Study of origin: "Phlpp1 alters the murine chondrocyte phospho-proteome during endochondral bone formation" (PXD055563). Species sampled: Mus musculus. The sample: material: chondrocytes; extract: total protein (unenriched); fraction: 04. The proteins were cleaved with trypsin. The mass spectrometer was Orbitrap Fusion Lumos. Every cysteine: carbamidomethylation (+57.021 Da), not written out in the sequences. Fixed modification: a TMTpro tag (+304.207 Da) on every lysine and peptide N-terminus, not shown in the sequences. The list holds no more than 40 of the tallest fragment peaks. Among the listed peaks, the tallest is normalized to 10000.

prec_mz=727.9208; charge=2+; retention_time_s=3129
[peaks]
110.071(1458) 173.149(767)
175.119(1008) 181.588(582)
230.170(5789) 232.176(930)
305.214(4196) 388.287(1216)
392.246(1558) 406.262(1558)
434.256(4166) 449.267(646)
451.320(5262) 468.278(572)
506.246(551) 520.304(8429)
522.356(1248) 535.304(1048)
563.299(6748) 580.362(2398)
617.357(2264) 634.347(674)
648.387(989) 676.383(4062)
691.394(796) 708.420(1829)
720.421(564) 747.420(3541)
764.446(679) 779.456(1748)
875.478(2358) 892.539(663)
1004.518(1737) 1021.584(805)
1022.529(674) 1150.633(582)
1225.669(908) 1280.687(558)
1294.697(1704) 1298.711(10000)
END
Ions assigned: 305.214: whole tag, 406.262: a1, 434.256: b1, 451.320: y1, 535.304: a2, 563.299: b2, 580.362: y2, 648.387: a3, 676.383: b3, 691.394: y3-NH3, 708.420: y3, 747.420: b4, 779.456: y4, 875.478: b5, 892.539: y5, 1004.518: b6, 1021.584: y6
Hits:
1. EELAQEK (very high, 98%)
Modifications: only the fixed ones
Formula: C51[13C]14H109N11[15N]4O21
Precursor mass error: -0.2 ppm
Share of listed intensity explained: 50%
Cleavages seen: 6 of 6
Precursor neutral mass: 1453.827 Da